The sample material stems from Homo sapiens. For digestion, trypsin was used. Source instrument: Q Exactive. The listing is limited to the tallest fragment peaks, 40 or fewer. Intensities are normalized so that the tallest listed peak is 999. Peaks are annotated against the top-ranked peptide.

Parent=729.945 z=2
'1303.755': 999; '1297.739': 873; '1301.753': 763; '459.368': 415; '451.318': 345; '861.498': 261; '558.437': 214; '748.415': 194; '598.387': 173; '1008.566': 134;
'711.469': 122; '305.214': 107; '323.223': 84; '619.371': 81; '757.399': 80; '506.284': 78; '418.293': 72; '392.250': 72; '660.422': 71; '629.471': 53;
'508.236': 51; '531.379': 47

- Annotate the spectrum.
  tag ion = 305.214, b1+ = 392.250, y1+ = 451.318, b2+ = 506.284, y2+ = 598.387, b3+ = 619.371, y3+ = 711.469, b4+ = 748.415, b5+ = 861.498, b6+ = 1008.566

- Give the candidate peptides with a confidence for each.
    (tmtpro)-SNLELFK(tmtpro) (confidence 0.98)

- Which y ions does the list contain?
  y1, y2 and y3.

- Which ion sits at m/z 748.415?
  That's b4+ at m/z 748.415, in other words the first 4 residues (SNLE), charge 1+.

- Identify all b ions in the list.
  b1, b2, b3, b4, b5 and b6.